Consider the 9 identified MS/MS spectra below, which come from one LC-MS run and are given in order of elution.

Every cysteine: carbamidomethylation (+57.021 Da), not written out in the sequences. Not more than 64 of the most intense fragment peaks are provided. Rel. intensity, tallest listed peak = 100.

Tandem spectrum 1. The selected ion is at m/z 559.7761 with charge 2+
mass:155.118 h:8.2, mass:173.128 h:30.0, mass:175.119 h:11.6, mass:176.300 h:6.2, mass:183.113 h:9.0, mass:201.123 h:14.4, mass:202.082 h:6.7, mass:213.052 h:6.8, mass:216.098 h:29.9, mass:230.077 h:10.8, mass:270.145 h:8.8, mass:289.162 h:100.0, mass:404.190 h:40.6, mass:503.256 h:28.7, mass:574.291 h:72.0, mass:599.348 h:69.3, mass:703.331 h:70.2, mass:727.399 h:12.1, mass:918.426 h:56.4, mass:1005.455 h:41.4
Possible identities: {"LSSQEAVDNR": "99%"}
Peak identities: a2+ at 173.128 | y1+ at 175.119 | b2-H2O+ at 183.113 | b2+ at 201.123 | int DN-CO at 202.082 | int SQ at 216.098 | int DN at 230.077 | b3-H2O+ at 270.145 | y2+ at 289.162 | y3+ at 404.190 | y4+ at 503.256 | y5+ at 574.291 | y6+ at 703.331 | y8+ at 918.426 | y9+ at 1005.455

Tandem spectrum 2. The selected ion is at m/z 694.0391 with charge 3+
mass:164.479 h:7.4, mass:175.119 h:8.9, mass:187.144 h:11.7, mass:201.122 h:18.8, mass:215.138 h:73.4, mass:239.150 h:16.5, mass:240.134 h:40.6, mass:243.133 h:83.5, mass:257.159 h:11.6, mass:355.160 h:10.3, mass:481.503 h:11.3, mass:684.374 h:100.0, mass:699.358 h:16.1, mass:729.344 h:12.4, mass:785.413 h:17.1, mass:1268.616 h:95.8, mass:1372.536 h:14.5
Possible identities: {"LEVTLQKPEQETPAQAAAR": "90%"}
Peak identities: y1+ at 175.119 | int VT at 201.122 | a2+ at 215.138 | b2+ at 243.133 | int QK at 257.159 | int PEQ at 355.160 | y7+ at 684.374 | y8+ at 785.413 | y12+ at 1268.616

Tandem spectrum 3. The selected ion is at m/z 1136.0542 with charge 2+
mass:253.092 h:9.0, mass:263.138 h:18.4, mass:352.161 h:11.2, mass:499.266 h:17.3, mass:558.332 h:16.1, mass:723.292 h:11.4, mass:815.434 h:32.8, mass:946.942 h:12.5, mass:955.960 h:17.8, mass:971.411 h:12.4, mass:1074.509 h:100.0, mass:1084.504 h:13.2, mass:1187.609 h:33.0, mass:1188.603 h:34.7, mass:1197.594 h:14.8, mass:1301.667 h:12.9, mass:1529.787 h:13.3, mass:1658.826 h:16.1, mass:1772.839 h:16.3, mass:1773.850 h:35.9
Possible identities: {"VYVHDENNLIGSDQEAAQLR": "90%"}
Peak identities: int HD at 253.092 | b2+ at 263.138 | int VHD at 352.161 | b4+ at 499.266 | y5+ at 558.332 | y7+ at 815.434 | y17-NH3++ at 946.942 | b8+ at 971.411 | y10+ at 1074.509 | b9+ at 1084.504 | y11+ at 1187.609 | y11+ 13C at 1188.603 | b10+ at 1197.594 | y16+ at 1772.839

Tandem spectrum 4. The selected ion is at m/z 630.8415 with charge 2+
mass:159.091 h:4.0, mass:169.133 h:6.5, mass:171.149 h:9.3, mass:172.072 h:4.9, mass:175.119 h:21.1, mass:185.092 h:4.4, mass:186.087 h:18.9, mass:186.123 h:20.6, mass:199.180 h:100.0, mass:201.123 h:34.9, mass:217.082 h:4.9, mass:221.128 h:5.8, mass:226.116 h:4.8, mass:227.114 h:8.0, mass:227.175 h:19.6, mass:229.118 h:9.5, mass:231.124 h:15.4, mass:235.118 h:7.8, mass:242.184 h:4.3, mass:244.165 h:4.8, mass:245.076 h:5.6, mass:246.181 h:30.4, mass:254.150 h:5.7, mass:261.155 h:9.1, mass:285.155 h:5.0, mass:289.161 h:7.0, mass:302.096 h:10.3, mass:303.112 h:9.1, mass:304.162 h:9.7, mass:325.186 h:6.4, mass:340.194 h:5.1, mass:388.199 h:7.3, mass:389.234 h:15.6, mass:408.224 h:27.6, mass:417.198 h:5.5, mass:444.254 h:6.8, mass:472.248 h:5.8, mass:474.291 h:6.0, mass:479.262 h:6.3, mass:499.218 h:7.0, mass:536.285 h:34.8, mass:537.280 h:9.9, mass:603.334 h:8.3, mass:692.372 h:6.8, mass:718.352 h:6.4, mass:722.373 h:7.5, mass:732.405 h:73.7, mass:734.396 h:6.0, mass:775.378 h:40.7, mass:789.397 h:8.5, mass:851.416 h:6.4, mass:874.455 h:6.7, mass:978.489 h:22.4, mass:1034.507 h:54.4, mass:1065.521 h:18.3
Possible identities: {"IIGGGMPVGAFGGK": "90%"}
Peak identities: int GGG at 172.072 | y2-H2O+ at 186.123 | a2+ at 199.180 | b2+ at 227.175 | int PVG at 254.150 | y3+ at 261.155 | int IGGG at 285.155 | int GGGM at 303.112 | int PVGA at 325.186 | y4+ at 408.224 | y5+ at 479.262 | y6+ at 536.285 | y8+ at 732.405 | y12+ at 1034.507

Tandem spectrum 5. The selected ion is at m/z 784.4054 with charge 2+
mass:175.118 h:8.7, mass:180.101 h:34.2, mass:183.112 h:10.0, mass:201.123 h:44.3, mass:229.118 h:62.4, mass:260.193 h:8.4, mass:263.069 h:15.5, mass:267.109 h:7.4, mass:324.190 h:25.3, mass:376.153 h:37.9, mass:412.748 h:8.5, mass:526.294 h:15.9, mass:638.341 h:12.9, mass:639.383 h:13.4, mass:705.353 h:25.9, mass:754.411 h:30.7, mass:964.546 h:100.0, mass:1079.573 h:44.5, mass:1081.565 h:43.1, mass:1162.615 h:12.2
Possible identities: {"EVLM(+15.99)DPIDIHELK": "99%"}
Peak identities: a2+ at 201.123 | b2+ at 229.118 | y2+ at 260.193 | int M(+15.99)D at 263.069 | int HE at 267.109 | b3-H2O+ at 324.190 | int LM(+15.99)D at 376.153 | y4+ at 526.294 | y5+ at 639.383 | int PIDIHE at 705.353 | y6+ at 754.411 | y8+ at 964.546 | y9+ at 1079.573 | y10-CH4SO+ at 1162.615

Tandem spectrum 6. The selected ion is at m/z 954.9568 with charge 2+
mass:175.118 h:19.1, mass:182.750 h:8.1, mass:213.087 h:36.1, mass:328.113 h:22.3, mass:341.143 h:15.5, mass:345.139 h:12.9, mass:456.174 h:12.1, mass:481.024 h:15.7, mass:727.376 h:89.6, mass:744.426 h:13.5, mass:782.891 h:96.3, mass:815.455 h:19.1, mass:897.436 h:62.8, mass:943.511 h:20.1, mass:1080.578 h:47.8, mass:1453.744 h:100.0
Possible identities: {"DPDQPEFHQAVEEVLR": "99%"}
Peak identities: y1+ at 175.118 | b2+ at 213.087 | b3+ at 328.113 | int PDQ at 341.143 | b4+ at 456.174 | y12++ at 727.376 | y6+ at 744.426 | y13-NH3++ at 782.891 | y7+ at 815.455 | y15++ at 897.436 | y8+ at 943.511 | y9+ at 1080.578 | y12+ at 1453.744

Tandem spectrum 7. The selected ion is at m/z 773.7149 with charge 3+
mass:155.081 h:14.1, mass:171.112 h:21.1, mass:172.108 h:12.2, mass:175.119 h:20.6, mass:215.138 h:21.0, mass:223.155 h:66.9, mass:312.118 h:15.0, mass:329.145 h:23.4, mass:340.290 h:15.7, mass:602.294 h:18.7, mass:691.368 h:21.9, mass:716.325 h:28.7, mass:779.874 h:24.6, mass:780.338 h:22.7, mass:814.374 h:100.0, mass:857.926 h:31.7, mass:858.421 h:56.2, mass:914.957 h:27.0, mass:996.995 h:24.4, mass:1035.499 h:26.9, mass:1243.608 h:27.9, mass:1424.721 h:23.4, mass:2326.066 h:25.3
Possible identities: {"QAEYIGVSVEGPFKPDTYRY": "90%"}
Peak identities: a2+ at 172.108 | b3-NH3+ at 312.118 | b3+ at 329.145 | y4+ at 602.294 | y13++ at 779.874 | y6+ at 814.374 | y15++ at 857.926 | y15++ 13C at 858.421 | y10+ at 1243.608

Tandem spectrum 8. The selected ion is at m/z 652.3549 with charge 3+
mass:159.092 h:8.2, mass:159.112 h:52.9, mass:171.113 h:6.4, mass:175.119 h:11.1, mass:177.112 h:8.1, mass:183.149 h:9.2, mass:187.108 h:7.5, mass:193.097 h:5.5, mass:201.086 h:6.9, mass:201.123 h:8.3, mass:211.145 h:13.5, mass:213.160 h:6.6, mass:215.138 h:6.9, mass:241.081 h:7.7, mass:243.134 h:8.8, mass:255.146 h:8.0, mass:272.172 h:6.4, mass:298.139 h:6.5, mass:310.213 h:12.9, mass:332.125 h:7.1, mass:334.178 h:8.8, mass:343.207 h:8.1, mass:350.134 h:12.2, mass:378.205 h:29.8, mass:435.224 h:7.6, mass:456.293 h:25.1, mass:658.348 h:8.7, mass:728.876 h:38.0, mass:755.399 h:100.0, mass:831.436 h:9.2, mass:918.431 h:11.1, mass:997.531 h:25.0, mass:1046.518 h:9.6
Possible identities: {"SVFSDLPLVIEPSDLAPR": "99%"}
Peak identities: a2+ at 159.112 | y1+ at 175.119 | int LP-CO at 183.149 | b2+ at 187.108 | int LP at 211.145 | int LV at 213.160 | int IE-CO at 215.138 | int IE at 243.134 | y2-NH3+ at 255.146 | y2+ at 272.172 | int PLV at 310.213 | int FSD-H2O at 332.125 | b3+ at 334.178 | y3+ at 343.207 | int FSD at 350.134 | y7++ at 378.205 | y4+ at 456.293 | y6+ at 658.348 | y7+ at 755.399 | y9+ at 997.531

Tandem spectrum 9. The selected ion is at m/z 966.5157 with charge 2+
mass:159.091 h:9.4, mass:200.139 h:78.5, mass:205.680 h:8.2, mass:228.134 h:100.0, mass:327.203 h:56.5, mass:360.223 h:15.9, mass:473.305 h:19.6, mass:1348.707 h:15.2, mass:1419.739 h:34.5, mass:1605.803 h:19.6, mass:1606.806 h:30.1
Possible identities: {"NIVWAYDELQNILNVK": "90%"}
Peak identities: W immonium at 159.091 | a2+ at 200.139 | b2+ at 228.134 | b3+ at 327.203 | y3+ at 360.223 | y4+ at 473.305 | y11+ at 1348.707 | y12+ at 1419.739 | y13+ at 1605.803 | y13+ 13C at 1606.806

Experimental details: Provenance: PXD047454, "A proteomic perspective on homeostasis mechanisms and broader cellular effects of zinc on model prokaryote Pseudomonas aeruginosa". The biological source of the sample is Pseudomonas aeruginosa PAO1. Cell pellets lysed in HEPES/SDS, benzonase, DTT/iodoacetamide, magnetic bead (SP3-like) clean-up, trypsin digestion; C18 nanoLC 240-min gradient on Q Exactive, DDA top10 and DIA 24 m/z windows. Sample conditions: material: cells; medium: M9 minimal medium; time: 16 h (mid-log phase). Proteolytic enzyme: trypsin. The instrument in this experiment was Q Exactive.